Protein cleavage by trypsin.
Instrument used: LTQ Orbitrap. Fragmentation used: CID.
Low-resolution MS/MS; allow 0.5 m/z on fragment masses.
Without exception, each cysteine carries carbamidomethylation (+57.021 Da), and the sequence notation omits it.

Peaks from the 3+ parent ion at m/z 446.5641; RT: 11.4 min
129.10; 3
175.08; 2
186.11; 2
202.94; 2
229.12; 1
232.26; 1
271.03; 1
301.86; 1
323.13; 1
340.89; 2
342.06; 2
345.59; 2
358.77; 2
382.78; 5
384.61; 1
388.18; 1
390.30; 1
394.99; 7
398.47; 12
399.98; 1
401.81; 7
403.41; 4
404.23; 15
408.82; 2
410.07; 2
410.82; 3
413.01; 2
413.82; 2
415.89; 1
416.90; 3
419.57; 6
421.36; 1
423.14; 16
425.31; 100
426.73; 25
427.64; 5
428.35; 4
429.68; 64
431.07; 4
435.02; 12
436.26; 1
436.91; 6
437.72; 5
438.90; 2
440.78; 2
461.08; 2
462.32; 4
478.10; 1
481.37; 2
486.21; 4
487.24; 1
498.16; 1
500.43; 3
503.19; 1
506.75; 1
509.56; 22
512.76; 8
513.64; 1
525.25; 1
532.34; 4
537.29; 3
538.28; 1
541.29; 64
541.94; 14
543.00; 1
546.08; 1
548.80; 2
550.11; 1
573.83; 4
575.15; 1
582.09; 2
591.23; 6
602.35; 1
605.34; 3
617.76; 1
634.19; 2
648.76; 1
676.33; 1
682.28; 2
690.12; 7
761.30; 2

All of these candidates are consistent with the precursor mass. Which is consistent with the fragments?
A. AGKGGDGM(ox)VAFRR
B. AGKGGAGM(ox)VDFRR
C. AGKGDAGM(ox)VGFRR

A - AGKGGDGM(ox)VAFRR.

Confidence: 99%
Assigned peaks:
- 541.29: y10²⁺
- 426.73: y7²⁺
- 423.14: y12³⁺
- 404.23: y11³⁺
- 398.47: y6²⁺
- 512.76: y9²⁺
- 486.21: b6
- 605.34: y11²⁺
- 129.10: b2
- 175.08: y1
- 487.24: b6 iso1